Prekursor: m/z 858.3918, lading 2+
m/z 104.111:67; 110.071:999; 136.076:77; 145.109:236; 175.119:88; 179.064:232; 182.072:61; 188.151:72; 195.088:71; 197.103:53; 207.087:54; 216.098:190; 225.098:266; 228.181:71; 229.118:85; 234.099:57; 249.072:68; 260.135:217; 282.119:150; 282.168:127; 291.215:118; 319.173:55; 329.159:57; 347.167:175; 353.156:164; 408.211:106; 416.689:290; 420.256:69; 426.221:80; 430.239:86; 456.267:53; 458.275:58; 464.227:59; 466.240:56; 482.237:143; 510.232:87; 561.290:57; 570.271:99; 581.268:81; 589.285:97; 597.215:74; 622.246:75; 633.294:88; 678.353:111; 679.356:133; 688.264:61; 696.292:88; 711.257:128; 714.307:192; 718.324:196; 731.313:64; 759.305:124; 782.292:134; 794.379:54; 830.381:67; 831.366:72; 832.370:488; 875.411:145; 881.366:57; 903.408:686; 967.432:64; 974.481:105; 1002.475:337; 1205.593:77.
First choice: (itraq4)-HGSYENAVHSGALDD (confidence 99%)
Cleavages seen: 9 of 14; Protein: T-complex protein 1 subunit alpha (Tcp1, P11983); Residues: 542-556; Residues the ladder does not order: G2-S3, S10-L13
Peak annotations:
m/z 104.111:67 ?; 110.071:999 imm(H); 136.076:77 imm(Y); 145.109:236 cleaved tag; 175.119:88 ?; 179.064:232 ?; 182.072:61 ?; 188.151:72 ?; 195.088:71 ?; 197.103:53 internal-HS-28; 207.087:54 internal-HS-18; 216.098:190 internal-SGA; 225.098:266 internal-HS; 228.181:71 ?; 229.118:85 internal-LD; 234.099:57 ?; 249.072:68 y2; 260.135:217 ?; 282.119:150 internal-HSG; 282.168:127 b1; 291.215:118 ?; 319.173:55 ?; 329.159:57 ?; 347.167:175 ?; 353.156:164 internal-HSGA; 408.211:106 b3-18; 416.689:290 ?; 420.256:69 ?; 426.221:80 b3; 430.239:86 ?; 456.267:53 ?; 458.275:58 ?; 464.227:59 ?; 466.240:56 ?; 482.237:143 ?; 510.232:87 ?; 561.290:57 a4; 570.271:99 b9^2; 581.268:81 ?; 589.285:97 b4; 597.215:74 ?; 622.246:75 ?; 633.294:88 b11-18^2; 678.353:111 ?; 679.356:133 ?; 688.264:61 ?; 696.292:88 y7-18; 711.257:128 ?; 714.307:192 y7; 718.324:196 b5; 731.313:64 ?; 759.305:124 ?; 782.292:134 ?; 794.379:54 ?; 830.381:67 ?; 831.366:72 ?; 832.370:488 b6; 875.411:145 a7; 881.366:57 ?; 903.408:686 b7; 967.432:64 ?; 974.481:105 a8; 1002.475:337 b8; 1205.593:77 ?.

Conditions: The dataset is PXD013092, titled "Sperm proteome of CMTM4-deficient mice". Biological source: Mus musculus. Sample conditions: material: sperm; itraq mix: Cmtm4 knockout and wild type. Proteins were subjected to digestion with trypsin. MS used: Q Exactive.